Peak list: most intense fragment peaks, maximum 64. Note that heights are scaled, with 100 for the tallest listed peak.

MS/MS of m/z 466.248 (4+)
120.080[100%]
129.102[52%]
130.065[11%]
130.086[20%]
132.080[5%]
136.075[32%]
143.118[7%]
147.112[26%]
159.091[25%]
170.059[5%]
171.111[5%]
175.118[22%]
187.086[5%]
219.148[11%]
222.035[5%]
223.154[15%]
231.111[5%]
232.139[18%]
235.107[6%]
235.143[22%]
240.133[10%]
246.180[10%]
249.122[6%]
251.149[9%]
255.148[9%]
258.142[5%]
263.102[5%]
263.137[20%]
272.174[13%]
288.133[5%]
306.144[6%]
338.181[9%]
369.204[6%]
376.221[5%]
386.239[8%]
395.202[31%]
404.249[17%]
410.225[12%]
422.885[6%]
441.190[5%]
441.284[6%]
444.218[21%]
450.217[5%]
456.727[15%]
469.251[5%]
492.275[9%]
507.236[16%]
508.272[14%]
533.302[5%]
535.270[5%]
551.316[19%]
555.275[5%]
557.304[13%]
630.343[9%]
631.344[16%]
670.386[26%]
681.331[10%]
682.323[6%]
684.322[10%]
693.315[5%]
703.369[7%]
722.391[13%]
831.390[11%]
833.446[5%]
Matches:
1) KEFGGGHIKDELFGTVK, very likely, 90%
Chemical formula: C85H132N22O25
Calculated monoisotopic mass: 1860.9734 Da
Matched intensity: 37%
Backbone bonds with an ion: 6 of 16
Protein's organism: Mus musculus
Neutral mass: 1860.963 Da
Residues the ladder does not order: K1-E2, F3-D10, E11-L12, G14-T15
Interpreted peaks: y1 147.112; y2 246.180; y4 404.249; y5 551.316; b2 258.142; b10++ 535.270; y1-H2O 129.102; y1-NH3 130.086; y4-H2O 386.239; y5-H2O 533.302; b2-H2O 240.133; b4-H2O 444.218; b9-NH3++ 469.251; internal FGT-H2O 288.133; internal FGT 306.144; imm F 120.080

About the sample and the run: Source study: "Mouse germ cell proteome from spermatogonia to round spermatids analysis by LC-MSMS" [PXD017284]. Organism: Mus musculus. Recorded for this sample: material: male germ cells; fraction: fraction 3. Enzyme: trypsin. Which instrument and fragmentation? Q Exactive HF and HCD.